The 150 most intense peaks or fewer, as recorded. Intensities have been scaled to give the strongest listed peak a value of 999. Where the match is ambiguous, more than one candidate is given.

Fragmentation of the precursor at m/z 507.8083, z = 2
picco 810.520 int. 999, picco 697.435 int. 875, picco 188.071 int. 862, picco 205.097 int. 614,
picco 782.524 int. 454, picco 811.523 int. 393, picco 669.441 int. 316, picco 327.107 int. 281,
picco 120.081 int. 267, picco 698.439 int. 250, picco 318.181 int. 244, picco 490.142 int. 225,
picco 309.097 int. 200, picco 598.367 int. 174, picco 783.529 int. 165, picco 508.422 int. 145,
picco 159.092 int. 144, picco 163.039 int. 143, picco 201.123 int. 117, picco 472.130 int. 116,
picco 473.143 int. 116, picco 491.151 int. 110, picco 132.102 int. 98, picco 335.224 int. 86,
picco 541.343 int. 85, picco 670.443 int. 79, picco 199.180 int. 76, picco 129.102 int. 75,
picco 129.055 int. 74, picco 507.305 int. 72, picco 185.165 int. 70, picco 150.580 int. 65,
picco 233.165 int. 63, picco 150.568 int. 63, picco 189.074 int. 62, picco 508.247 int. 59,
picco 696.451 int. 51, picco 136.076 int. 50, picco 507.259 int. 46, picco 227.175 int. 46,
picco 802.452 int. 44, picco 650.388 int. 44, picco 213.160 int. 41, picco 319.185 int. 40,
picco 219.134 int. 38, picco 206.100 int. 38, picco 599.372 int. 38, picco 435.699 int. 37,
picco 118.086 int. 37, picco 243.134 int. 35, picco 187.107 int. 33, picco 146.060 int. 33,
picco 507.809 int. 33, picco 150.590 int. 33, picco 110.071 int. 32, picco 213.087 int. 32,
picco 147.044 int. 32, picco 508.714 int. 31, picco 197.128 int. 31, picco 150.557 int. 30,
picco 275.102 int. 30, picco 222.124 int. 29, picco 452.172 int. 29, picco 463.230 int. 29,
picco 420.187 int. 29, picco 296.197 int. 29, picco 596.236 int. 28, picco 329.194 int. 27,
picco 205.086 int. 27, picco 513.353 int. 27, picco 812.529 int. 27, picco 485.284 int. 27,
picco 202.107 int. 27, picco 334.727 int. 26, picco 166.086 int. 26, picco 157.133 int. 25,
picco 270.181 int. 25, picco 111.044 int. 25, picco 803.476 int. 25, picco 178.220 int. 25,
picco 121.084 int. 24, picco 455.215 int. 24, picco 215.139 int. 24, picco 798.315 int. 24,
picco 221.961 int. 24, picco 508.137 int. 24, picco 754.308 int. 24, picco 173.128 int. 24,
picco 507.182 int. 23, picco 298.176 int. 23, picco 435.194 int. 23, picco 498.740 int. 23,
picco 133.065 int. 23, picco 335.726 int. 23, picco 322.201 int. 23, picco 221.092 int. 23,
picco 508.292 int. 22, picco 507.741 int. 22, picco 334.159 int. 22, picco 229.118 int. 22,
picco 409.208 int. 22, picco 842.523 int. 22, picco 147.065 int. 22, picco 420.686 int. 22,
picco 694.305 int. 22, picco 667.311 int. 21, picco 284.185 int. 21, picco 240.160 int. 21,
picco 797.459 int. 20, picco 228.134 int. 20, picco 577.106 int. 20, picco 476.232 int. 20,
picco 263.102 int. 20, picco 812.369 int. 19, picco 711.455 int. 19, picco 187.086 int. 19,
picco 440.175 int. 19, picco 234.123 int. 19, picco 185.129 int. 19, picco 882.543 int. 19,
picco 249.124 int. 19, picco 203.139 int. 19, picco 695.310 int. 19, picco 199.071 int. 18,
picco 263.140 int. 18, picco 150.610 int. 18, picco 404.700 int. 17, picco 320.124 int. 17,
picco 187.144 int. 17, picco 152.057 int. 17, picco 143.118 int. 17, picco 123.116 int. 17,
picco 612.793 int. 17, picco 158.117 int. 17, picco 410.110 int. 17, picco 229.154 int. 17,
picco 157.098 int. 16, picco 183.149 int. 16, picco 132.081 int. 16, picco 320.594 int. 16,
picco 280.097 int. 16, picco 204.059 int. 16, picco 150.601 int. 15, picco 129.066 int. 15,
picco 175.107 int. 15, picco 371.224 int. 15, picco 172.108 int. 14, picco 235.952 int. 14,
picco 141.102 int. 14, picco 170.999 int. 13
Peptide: TARLVGVLW
Reliability: 0.99
Lower-ranked matches: none
Formula: C48H79N13O11
Theoretical neutral mass: 1013.6022 Da
Mass error: -0.2 ppm
Bonds covered: 6 of 8
Source protein: TM2 domain-containing protein 1 (TM2D1, Q9BX74)
Protein positions: 16-24
Order taken from the database: T1-A2, L4-V5
Fragment ions:
159.092,W immonium
187.086,y1-H2O
205.097,y1
206.100,y1 13C
270.181,internal LVG
318.181,y2
319.185,y2 13C
329.194,b3
507.809,prec²⁺
513.353,a5
541.343,b5
598.367,b6
599.372,b6 13C
669.441,a7
670.443,a7 13C
697.435,b7
698.439,b7 13C
782.524,a8
783.529,a8 13C
810.520,b8
811.523,b8 13C
812.529,b8 13C2
842.523,y7

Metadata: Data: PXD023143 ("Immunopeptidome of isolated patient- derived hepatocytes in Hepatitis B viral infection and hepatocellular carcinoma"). The analysed material came from Homo sapiens. Sample conditions: extract: HLA-I bound peptides (immunoprecipitation). Which protease was used? None; the peptides were measured undigested. Fragmentation was carried out by HCD, with Orbitrap Fusion Lumos as the instrument.